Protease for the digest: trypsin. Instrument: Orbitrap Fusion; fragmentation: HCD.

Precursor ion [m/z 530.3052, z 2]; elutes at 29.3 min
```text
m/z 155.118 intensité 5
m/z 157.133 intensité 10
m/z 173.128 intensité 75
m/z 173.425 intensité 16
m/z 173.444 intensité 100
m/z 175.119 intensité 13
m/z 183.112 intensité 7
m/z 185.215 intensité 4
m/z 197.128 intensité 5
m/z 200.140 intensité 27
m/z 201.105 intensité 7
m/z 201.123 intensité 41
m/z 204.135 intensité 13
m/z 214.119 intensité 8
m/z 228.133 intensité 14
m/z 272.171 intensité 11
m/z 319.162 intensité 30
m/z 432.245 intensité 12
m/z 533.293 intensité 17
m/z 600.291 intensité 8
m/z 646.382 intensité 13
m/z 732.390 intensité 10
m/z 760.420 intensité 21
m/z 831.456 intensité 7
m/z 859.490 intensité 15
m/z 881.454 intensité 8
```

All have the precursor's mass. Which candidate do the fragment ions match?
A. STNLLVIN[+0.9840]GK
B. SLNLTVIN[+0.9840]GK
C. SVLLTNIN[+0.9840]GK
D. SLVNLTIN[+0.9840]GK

D, namely SLVNLTIN[+0.9840]GK. The number of matched b and y ions is 3 for A, 5 for B, 4 for C and 8 for D.

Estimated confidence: very high, 99%
Peak identities: y2 (204.135) | y3 (319.162) | y4 (432.245) | y5 (533.293) | y6 (646.382) | y7 (760.420) | y8 (859.490) | b2 (201.123) | b2-H2O (183.112) | a2 (173.128) | int NL-CO (200.140) | int VN (214.119) | int NL (228.133)